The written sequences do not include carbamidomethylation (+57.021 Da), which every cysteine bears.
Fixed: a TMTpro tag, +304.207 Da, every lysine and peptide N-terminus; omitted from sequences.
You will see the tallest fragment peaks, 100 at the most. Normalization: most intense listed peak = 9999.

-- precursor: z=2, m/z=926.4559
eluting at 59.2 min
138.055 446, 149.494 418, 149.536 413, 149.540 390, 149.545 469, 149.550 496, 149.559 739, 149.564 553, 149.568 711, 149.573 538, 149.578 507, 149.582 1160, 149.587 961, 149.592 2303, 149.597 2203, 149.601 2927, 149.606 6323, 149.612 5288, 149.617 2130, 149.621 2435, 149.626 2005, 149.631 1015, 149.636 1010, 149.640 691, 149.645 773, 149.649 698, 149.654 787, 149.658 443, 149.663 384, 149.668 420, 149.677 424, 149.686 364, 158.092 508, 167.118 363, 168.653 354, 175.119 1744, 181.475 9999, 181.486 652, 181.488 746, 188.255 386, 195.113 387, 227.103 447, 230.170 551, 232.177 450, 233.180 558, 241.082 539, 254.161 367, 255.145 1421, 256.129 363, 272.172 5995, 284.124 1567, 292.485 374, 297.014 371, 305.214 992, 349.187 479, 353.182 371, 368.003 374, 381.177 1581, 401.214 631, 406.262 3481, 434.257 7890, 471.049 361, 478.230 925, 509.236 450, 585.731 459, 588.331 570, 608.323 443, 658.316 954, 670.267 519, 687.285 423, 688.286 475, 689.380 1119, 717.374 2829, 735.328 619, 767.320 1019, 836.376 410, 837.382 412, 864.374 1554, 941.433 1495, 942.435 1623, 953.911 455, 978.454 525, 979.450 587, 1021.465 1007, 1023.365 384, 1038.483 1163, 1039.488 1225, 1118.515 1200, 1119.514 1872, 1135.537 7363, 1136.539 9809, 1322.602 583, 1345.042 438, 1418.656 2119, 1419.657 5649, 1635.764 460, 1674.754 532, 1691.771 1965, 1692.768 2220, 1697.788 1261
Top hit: EPGEPPPGEQEEPR
Assignment confidence: confident, 99%
Runners-up: none in contention
Elemental formula: C73[13C]7H123N19[15N]2O29
Precursor mass error: +0.1 ppm
Bond coverage: 9 of 13
Fragment annotation: 1136.539 (y10 iso1), 434.257 (b1), 1135.537 (y10), 272.172 (y2), 406.262 (a1), 717.374 (b4), 1418.656 (y13), 175.119 (y1), 942.435 (y8 iso1), 381.177 (internal PGEP), 284.124 (internal PGE), 941.433 (y8), 255.145 (y2-NH3), 1039.488 (y9 iso1), 1118.515 (y10-NH3), 1038.483 (y9), 689.380 (a4), 1021.465 (y9-NH3), 305.214 (whole tag), 658.316 (y5), 478.230 (internal PGEPP), 401.214 (y3), 588.331 (b3), 670.267 (internal PGEQEE), 158.092 (y1-NH3), 349.187 (internal PPPG), 509.236 (internal PPGEQ), 254.161 (y2-H2O)

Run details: The study covers Homo sapiens and Mus musculus. Urea lysis, reduction and alkylation, methanol-chloroform precipitation, Lys-C/trypsin digestion, TMTpro 16-plex labelling, high-pH reverse-phase fractionation into 20 pooled fractions, LC-MS/MS on an Orbitrap Eclipse. Conditions of this sample: run type: fraction series; material: hippocampus; tmt channels: wild type and Crbn knockout mice (4 each); fraction: 7. Cleaved with trypsin. Acquired on Orbitrap Eclipse with HCD.